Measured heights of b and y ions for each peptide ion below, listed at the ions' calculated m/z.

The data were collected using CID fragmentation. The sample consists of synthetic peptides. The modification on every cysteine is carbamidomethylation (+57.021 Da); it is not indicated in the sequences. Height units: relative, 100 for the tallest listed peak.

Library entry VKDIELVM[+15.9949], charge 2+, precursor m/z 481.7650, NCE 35
166.053 <45> y1, 228.171 <6> b2, 265.122 <34> y2, 343.198 <2> b3, 349.708 <1> b6²⁺,
378.206 <26> y3, 399.242 <2> b7²⁺, 456.282 <26> b4, 507.248 <24> y4, 585.324 <27> b5,
620.332 <1> y5, 698.408 <36> b6, 735.359 <10> y6, 797.477 <100> b7, 863.454 <2> y7

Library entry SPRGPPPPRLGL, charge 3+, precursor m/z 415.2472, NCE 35
248.137 <33> b5²⁺, 296.664 <74> b6²⁺, 302.207 <4> y3, 326.711 <11> y6²⁺, 345.190 <88> b7²⁺,
375.237 <12> y7²⁺, 393.716 <2> b8²⁺, 398.215 <4> b4, 423.763 <1> y8²⁺, 495.267 <8> b5,
530.325 <1> y10²⁺, 555.361 <100> y5, 556.820 <33> b11²⁺, 592.320 <3> b6, 652.414 <50> y6,
749.467 <6> y7

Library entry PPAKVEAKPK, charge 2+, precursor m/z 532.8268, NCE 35
195.113 <3> b2, 244.166 <53> y2, 266.150 <2> b3, 347.200 <2> b7²⁺, 394.245 <25> b4,
411.248 <22> b8²⁺, 435.774 <2> y8²⁺, 443.298 <27> y4, 459.774 <30> b9²⁺, 484.300 <100> y9²⁺,
493.313 <23> b5, 572.340 <6> y5, 622.356 <30> b6, 671.409 <13> y6, 693.393 <14> b7,
799.504 <3> y7, 821.488 <83> b8, 870.541 <13> y8, 918.541 <2> b9, 967.594 <8> y9